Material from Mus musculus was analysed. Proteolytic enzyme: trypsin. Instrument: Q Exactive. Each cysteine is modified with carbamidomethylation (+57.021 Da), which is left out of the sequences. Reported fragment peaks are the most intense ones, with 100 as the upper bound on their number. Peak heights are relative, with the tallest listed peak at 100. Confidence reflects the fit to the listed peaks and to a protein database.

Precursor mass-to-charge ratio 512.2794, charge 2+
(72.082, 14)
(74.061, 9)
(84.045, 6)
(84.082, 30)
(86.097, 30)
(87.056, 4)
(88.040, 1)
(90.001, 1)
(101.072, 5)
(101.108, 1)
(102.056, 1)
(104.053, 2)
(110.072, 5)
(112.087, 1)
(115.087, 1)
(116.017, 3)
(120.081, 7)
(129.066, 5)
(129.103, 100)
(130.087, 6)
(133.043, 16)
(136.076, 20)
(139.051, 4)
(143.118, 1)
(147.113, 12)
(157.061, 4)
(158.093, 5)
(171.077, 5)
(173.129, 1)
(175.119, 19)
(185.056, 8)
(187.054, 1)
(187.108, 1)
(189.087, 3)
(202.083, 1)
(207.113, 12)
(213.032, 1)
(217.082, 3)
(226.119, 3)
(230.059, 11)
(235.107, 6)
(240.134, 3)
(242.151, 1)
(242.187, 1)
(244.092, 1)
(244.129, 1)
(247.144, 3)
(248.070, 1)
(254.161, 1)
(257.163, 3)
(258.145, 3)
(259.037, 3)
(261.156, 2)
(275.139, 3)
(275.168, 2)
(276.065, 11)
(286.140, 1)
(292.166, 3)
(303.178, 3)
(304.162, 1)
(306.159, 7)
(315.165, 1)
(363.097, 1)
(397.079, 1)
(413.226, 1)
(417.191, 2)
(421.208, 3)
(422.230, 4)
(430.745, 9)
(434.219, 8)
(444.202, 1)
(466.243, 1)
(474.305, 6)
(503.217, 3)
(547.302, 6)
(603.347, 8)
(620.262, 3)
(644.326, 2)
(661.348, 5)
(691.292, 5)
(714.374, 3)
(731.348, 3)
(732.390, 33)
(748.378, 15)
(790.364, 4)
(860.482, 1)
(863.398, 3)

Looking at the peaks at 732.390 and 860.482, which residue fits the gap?
Delta = 128.092; match: lysine (K) (residue mass 128.095).

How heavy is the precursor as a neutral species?
1022.544 Da = 2 × (m/z − 1.00728).

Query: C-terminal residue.
Arginine (R).

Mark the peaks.
72.082 = imm. V, 84.045 = imm. E-H2O, 84.082 = imm. K-NH3, 86.097 = imm. L/I, 101.108 = imm. K, 102.056 = imm. E, 112.087 = imm. R-NH3, 136.076 = imm. Y, 158.093 = y1-NH3, 175.119 = y1, 257.163 = y2-NH3, 275.139 = b2-NH3, 292.166 = b2, 421.208 = b3, 422.230 = y7-NH3++, 430.745 = y7++, 474.305 = y4, 603.347 = y5, 620.262 = b5-NH3, 714.374 = y6-H2O, 732.390 = y6, 860.482 = y7

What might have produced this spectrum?
YKEESLVR
Chance of being right: 0.98

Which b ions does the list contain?
b2 and b3.

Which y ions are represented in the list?
y1, y4, y5, y6 and y7.

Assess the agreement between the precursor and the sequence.
Theoretical m/z = 512.2771, thus error = +4.5 ppm.